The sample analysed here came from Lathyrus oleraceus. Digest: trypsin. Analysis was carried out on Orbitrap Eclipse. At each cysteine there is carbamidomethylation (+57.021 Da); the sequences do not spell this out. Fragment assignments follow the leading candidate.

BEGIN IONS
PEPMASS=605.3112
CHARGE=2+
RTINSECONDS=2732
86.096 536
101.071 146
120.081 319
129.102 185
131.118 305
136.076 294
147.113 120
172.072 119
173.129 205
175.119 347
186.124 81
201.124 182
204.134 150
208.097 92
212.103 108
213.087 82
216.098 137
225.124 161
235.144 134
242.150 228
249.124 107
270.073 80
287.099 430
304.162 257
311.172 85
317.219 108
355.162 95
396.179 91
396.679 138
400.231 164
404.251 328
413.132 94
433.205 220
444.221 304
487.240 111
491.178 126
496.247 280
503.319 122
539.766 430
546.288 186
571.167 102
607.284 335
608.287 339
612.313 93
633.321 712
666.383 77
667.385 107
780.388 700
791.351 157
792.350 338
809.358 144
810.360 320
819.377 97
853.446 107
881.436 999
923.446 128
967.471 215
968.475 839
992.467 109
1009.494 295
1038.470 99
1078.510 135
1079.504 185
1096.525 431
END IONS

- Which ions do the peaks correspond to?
  175.119 y1 +R; 304.162 y2 +E; 433.205 y3 +E; 546.288 y4 +I; 633.321 y5 +S; 780.388 y6 +F; 881.436 y7 +T; 1009.494 y8 +Q; 1096.525 y9 +S; 201.124 b2 +IS; 992.467 y8-NH3; 496.247 y8-H2O(2+); 1078.510 y9-H2O; 1079.504 y9-NH3; 539.766 y9-H2O(2+); 311.172 b3-H2O; 173.129 a2; 216.098 SQ internal; 249.124 TF internal; 86.096 imm. L/I; 101.071 imm. Q; 120.081 imm. F

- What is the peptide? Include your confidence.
  * ISQTFSIEER 99%